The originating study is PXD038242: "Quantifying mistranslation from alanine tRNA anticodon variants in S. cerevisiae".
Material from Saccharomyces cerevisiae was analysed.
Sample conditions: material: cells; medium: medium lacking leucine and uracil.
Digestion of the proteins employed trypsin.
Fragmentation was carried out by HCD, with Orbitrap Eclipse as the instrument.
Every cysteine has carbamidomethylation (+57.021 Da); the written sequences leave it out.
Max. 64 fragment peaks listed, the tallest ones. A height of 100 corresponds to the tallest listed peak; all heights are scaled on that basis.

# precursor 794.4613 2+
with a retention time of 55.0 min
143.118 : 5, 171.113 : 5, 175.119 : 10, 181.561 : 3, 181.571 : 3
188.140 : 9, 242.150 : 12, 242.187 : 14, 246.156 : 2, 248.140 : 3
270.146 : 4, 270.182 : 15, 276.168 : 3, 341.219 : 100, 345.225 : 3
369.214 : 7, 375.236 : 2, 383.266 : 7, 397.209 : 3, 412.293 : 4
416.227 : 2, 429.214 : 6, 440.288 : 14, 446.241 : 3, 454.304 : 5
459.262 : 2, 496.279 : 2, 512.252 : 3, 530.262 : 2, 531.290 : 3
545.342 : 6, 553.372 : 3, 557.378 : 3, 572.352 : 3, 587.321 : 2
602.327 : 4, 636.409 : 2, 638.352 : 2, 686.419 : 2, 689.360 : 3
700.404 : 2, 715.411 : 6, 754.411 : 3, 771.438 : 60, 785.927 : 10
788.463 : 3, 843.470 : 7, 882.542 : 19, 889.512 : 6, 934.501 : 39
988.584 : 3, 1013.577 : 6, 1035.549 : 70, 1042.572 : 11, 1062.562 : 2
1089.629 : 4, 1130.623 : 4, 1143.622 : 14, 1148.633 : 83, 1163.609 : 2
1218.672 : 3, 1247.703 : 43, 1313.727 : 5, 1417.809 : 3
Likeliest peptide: VAK[Acetyl]VLTYPEK[Acetyl]VTR
P(correct): 0.90
Modified residues: acetylation on K3 and acetylation on K10
Chemical formula: C73H122N18O21
Backbone bonds with an ion: 10 of 12
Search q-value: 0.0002
From protein: DNA-directed RNA polymerase III subunit RPC1 (RPO31, P04051)
Position in protein: 398-410
Observed mass: 1586.908 Da
Ions assigned: {"a(2)": 143.118, "b(2)": 171.113, "y(1)": 175.119, "internal AK[Acetyl]": 242.150, "internal K[Acetyl]V-28": 242.187, "internal K[Acetyl]V": 270.182, "y(2)": 276.168, "b(3)": 341.219, "y(3)": 375.236, "internal K[Acetyl]VL": 383.266, "internal PEK[Acetyl]": 397.209, "a(4)": 412.293, "b(4)": 440.288, "internal AK[Acetyl]VL": 454.304, "internal PEK[Acetyl]V": 496.279, "y(4)": 545.342, "b(5)": 553.372, "b(6)-18": 636.409, "y(11)-18^2": 700.404, "y(6)-17": 754.411, "y(6)": 771.438, "y(7)": 934.501, "y(8)": 1035.549, "y(9)-18": 1130.623, "y(9)": 1148.633, "y(10)": 1247.703, "y(11)": 1417.809}